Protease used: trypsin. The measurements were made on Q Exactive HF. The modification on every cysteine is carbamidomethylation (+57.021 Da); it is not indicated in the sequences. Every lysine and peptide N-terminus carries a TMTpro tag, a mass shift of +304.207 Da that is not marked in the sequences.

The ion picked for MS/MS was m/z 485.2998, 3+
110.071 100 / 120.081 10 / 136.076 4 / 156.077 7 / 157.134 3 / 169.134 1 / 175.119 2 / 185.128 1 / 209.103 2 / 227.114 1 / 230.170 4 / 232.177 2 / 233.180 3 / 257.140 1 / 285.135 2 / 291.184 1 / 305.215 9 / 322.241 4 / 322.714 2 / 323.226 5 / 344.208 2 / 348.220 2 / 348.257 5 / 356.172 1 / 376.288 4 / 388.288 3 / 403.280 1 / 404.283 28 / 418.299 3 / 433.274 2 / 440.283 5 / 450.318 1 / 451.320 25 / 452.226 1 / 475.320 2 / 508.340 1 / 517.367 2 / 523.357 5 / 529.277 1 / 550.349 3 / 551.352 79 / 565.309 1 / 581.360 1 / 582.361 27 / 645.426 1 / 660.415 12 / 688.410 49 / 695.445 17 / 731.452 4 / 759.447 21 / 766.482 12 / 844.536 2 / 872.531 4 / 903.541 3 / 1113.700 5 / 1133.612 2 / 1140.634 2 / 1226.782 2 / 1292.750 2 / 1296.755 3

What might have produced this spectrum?
VFHALMK [99%]

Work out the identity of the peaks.
imm(H) at 110.07; imm(F) at 120.08; int(AL-CO) at 157.13; int(AL) at 185.13; int(HA) at 209.10; int(FH-CO) at 257.14; int(FH) at 285.14; tag ion at 305.22; int(FHA) at 356.17; a1 at 376.29; b1 at 404.28; y1 at 451.32; a2 at 523.36; b2 at 551.35; y2 at 582.36; a3 at 660.42; b3 at 688.41; y3 at 695.45; a4 at 731.45; b4 at 759.45; y4 at 766.48; a5 at 844.54; b5 at 872.53; y5 at 903.54

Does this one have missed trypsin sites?
Zero missed sites.

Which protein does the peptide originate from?
Sacsin (Sacs, D4A1D3), residues 3330 to 3336.

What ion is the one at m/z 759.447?
It is b4 at m/z 759.447: the first 4 residues (VFHA), charge 1+.

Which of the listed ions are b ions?
b1, b2, b3, b4 and b5.